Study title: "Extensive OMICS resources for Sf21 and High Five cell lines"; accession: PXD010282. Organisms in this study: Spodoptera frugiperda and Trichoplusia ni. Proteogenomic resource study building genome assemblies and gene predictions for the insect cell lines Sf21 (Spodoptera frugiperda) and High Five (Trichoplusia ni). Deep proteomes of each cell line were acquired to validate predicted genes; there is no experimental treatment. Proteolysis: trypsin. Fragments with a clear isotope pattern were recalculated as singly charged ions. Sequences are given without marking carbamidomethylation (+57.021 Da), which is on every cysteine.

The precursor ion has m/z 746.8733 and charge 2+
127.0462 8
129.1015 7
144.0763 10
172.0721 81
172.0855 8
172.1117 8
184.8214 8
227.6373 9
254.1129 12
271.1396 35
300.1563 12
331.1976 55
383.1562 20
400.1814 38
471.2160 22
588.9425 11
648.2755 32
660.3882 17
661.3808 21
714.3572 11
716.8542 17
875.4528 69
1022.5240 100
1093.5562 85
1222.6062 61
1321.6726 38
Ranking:
- (carb)-QVEAFGSQSGKPSK: 40%
- none of these: 60%
Precursor neutral mass: 1491.732 Da
Explained peaks:
129.1015: y1-H2O+
144.0763: a1+
172.0721: b1+
254.1129: b2-NH3+
271.1396: b2+
300.1563: int(VEA)
331.1976: y3+
383.1562: b3-NH3+
400.1814: b3+
471.2160: b4+
875.4528: y9+
1022.5240: y10+
1093.5562: y11+
1222.6062: y12+
1321.6726: y13+